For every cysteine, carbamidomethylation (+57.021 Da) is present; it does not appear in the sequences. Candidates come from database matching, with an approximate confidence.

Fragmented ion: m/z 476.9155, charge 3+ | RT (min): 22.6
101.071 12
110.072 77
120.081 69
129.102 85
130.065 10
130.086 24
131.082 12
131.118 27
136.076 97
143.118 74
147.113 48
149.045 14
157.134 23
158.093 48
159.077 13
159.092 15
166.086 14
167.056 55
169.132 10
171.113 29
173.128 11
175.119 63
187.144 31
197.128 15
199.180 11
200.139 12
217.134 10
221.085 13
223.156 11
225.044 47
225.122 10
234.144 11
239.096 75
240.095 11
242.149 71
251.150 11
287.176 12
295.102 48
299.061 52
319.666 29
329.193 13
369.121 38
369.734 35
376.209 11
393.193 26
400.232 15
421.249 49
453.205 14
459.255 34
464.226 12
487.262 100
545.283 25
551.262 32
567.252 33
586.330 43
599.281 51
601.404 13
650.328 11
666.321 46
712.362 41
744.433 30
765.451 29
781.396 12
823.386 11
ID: TDVHNVLVSAAM[+15.9949]R, probability 0.99
Modifications: oxidation on M12
Chemical formula: C59H101N19O20S
Error: +3.9 ppm
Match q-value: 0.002
Neutral mass: 1427.725 Da
Fragment assignments: 175.12 y(1); 393.19 y(3); 464.23 y(4); 551.26 y(5); 650.33 y(6); 453.21 b(4); 567.25 b(5); 666.32 b(6); 158.09 y(1)-NH3; 329.19 y(3)-CH4SO; 400.23 y(4)-CH4SO; 487.26 y(5)-CH4SO; 586.33 y(6)-CH4SO; 545.28 b(11)-H2O^2; 110.07 imm. H

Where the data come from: This sample is of Homo sapiens origin. Sample conditions: strain: 5-8F nasopharyngeal carcinoma cell line; material: cell lysate; health: nasopharyngeal carcinoma; extract: anti-EphA2 co-immunoprecipitate, SDS-PAGE in-gel tryptic digest. Protease for the digest: trypsin. Acquired on Q Exactive with HCD.